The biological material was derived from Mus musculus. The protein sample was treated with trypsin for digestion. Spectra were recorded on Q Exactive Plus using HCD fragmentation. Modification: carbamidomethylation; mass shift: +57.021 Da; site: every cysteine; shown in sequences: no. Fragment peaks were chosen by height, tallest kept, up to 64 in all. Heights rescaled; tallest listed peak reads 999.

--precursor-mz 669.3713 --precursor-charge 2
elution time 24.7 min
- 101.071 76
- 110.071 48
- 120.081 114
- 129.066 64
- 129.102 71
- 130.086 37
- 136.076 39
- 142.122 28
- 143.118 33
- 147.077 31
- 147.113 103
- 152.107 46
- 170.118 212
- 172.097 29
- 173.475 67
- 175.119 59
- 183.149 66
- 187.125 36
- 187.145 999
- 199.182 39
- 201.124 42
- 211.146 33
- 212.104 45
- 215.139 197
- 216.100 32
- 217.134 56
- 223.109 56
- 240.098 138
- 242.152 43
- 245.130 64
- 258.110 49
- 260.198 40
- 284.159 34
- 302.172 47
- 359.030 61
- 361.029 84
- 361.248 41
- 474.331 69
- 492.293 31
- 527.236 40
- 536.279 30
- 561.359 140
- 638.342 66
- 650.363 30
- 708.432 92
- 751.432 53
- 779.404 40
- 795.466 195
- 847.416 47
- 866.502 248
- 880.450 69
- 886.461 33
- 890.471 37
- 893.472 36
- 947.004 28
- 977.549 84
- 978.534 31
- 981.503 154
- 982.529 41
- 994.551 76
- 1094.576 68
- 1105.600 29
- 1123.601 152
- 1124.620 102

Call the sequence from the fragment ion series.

With m/z 669.3713 and charge 2+, the precursor has a neutral mass of 1336.728 Da.

y fragments, read from the C-terminus, starting with one water and one proton (19.018):
y1 147.113: +128.095 = K
y2 260.198: +113.085 = L/I
y ion 474.331: +214.133 = possibly L/I + T (order not shown)
y ion 561.359: +87.028 = S
y ion 708.432: +147.073 = F
y ion 795.466: +87.034 = S
y ion 866.502: +71.036 = A
y ion 994.551: +128.049 = Q
y ion 1123.601: +129.050 = E
From the final y ion to the full peptide (MH+): 214.13 = possibly L/I + T (order not shown)

The steps fix <gap 214.13>EQASFS<gap 214.133>LK, where a mass stands for residues that they leave open. Leu and Ile weigh the same, so both are written L.

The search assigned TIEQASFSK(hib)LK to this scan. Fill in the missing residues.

TI weighs 214.132, for the gap of 214.13.
K(hib) weighs 214.132, for the gap of 214.133.
Calculated mass 1336.724 Da; observed 1336.728 Da.

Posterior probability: 90%
Matched peaks:
m/z 187.145: a2
m/z 866.502: y7
m/z 215.139: b2
m/z 795.466: y6
m/z 1123.601: y9
m/z 561.359: y4
m/z 240.098: internal-EQ-H2O
m/z 120.081: immonium F
m/z 147.113: y1
m/z 708.432: y5
m/z 101.071: immonium Q
m/z 994.551: y8
m/z 129.102: y1-H2O
m/z 474.331: y3
m/z 258.110: internal-EQ
m/z 302.172: internal-SK(hib)
m/z 260.198: y2
m/z 130.086: y1-NH3
m/z 284.159: internal-SK(hib)-H2O
m/z 1105.600: y9-H2O